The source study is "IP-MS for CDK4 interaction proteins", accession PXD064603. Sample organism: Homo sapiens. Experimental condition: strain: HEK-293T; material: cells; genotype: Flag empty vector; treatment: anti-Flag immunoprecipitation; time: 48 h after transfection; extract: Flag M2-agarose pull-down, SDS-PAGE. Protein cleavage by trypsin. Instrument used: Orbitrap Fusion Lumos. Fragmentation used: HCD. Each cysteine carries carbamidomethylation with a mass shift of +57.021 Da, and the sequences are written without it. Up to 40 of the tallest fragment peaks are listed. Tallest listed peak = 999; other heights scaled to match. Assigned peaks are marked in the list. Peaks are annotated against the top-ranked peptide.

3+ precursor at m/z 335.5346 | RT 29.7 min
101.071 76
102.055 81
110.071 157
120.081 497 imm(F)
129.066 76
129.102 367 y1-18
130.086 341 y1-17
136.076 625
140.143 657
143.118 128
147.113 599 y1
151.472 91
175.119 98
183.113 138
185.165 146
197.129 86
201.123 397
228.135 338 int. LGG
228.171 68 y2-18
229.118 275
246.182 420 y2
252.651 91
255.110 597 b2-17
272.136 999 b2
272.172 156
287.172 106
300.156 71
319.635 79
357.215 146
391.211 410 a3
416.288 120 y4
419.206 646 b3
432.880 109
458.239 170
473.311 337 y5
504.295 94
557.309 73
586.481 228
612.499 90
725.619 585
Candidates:
* DRFLGGLVK 0.99
Formula: C46H77N13O12; Calculated monoisotopic mass: 1003.5815 Da; Matched intensity: 53%; Bonds covered: 6 of 8; Protein match: Extended synaptotagmin-1 (ESYT1, Q9BSJ8); Species: Homo sapiens; Residues the ladder does not order: D1-R2, G6-L7